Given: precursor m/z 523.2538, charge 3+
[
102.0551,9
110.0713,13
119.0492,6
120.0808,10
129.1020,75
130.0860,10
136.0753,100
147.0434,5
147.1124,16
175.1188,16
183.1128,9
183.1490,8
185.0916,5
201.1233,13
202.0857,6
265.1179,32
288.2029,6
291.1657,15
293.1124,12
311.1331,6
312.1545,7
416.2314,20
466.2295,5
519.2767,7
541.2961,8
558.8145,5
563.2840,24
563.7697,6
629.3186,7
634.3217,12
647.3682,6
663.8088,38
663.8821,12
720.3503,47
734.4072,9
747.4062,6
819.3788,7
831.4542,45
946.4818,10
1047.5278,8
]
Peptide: YES(fo)LTDPSKLDSGK (confidence 85%)
Modified residues: formylation on S3; Molecular formula: C67H106N16O27; Precursor error: -1.1 ppm; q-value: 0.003; Observed mass: 1566.740 Da; Order taken from the database: Y1-E2, S3-L4, L10-D11, S12-G13
Ion assignments:
imm. Y	136.0753
y1-H2O	129.1020
y8	831.4542
a2	265.1179
y8(2+)	416.2314
y1	147.1124
y3	291.1657
b2	293.1124
y1-NH3	130.0860
y9	946.4818
imm. E	102.0551
y7	734.4072
y10	1047.5278
int(PSKLD)	541.2961
y12-H2O(2+)	629.3186
y5	519.2767
y6	647.3682
int(PS)	185.0916

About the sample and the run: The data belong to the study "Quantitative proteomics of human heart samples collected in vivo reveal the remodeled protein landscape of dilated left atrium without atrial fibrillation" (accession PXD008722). Biological source: Homo sapiens. Conditions of this sample: material: right atrium biopsy; clinical group: mitral valve regurgitation; fraction: 12. The enzyme used for digestion was trypsin. Note that the data were acquired on Q Exactive with HCD fragmentation.